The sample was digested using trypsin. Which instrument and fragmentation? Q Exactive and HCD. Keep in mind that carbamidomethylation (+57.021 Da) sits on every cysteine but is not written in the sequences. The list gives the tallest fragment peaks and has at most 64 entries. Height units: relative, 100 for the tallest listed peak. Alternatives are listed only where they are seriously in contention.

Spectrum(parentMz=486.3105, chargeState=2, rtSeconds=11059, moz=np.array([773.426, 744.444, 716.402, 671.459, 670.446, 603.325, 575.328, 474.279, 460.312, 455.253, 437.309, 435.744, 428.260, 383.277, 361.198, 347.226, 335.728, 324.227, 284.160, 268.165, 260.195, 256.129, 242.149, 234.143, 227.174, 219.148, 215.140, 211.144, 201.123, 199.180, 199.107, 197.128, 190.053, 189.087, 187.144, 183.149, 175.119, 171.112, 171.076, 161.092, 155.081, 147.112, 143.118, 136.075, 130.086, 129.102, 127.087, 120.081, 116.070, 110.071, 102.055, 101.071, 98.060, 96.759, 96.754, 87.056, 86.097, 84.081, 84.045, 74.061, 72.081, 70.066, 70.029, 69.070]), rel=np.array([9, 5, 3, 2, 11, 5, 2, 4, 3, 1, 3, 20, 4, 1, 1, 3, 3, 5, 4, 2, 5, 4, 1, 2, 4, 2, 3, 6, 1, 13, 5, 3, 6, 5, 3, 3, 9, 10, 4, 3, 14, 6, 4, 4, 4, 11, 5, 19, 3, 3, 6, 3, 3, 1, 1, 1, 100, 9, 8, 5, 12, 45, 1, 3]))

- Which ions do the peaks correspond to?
  147.112 y1
234.143 y2
347.226 y3
460.312 y4
670.446 y6
335.728 y6^2+
189.087 b2
129.102 y1-18
130.086 y1-17
171.076 b2-18
284.160 b3-18
161.092 a2
183.149 IP-28 internal
187.144 TI-28 internal
197.128 TI-18 internal
199.180 II-28 internal
201.123 LS internal
211.144 IP internal
215.140 TI internal
227.174 II internal
324.227 IPI internal
437.309 IPII internal
70.066 immonium P
74.061 immonium T
84.081 immonium K-17
86.097 immonium L/I

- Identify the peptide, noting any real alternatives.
  STIPIILSK, probability 0.99
Probable co-eluting peptide: TPGLEIWR (2+), giving y1 175.119, b2 199.107, b3 256.129, y2 361.198, y3 474.279, y4 603.325, y5 716.402, y6 773.426